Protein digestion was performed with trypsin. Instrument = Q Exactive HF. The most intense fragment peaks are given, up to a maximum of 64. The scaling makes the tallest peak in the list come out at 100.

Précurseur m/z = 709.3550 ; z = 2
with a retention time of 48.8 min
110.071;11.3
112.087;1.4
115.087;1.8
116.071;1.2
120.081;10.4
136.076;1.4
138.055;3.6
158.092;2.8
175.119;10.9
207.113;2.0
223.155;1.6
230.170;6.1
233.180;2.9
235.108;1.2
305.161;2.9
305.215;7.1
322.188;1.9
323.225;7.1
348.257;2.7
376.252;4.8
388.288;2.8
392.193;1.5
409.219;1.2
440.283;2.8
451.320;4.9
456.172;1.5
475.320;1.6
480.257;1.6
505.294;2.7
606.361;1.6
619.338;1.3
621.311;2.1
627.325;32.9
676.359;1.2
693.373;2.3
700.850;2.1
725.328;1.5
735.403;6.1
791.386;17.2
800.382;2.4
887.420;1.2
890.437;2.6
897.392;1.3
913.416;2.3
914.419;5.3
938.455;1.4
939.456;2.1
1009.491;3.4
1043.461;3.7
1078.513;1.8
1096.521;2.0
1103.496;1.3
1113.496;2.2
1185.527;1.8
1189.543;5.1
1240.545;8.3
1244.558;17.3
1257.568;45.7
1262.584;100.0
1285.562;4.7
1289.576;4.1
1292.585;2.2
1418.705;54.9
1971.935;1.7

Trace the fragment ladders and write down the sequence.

At charge 2+, a precursor m/z of 709.3550 gives a neutral mass of 1416.695 Da.

y ladder (C-terminus first), start = water + proton (19.018):
y1 175.119: +156.101 = R
y2 322.188: +147.069 = F
y3 409.219: +87.031 = S
y4 480.257: +71.038 = A
y5 627.325: +147.068 = F
y(n) 913.416: +286.091 = a gap that this step does not resolve
Whole peptide (MH+) minus the last y ion: 504.29 = a gap that may be A + E, after taking off the terminal +304.21 (this step gives no order)

b-ion ladder, read starting at the N-terminus, from a single proton (1.007):
b1 376.252: +375.245 = A with the terminal +304.21
b2 505.294: +129.042 = E
b3 619.338: +114.044 = N
b4 676.359: +57.021 = G
b5 791.386: +115.027 = D
b6 938.455: +147.069 = F
b7 1009.491: +71.036 = A
b8 1096.521: +87.030 = S
Difference between MH+ less water and the last b ion: 303.17 = a gap that may be F + R (this step gives no order)

Result: (tmtpro)-AENGDFASFR, 1416.696 Da (calculated).

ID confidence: confident, 99%
Fragment ions: 175.119 -> y1; 322.188 -> y2; 409.219 -> y3; 480.257 -> y4; 627.325 -> y5; 913.416 -> y8; 376.252 -> b1; 505.294 -> b2; 619.338 -> b3; 676.359 -> b4; 791.386 -> b5; 938.455 -> b6; 1009.491 -> b7; 1096.521 -> b8; 158.092 -> y1-NH3; 305.161 -> y2-NH3; 392.193 -> y3-NH3; 725.328 -> y6-NH3; 1078.513 -> b8-H2O; 348.257 -> a1; 112.087 -> imm(R-NH3); 120.081 -> imm(F); 305.215 -> tag ion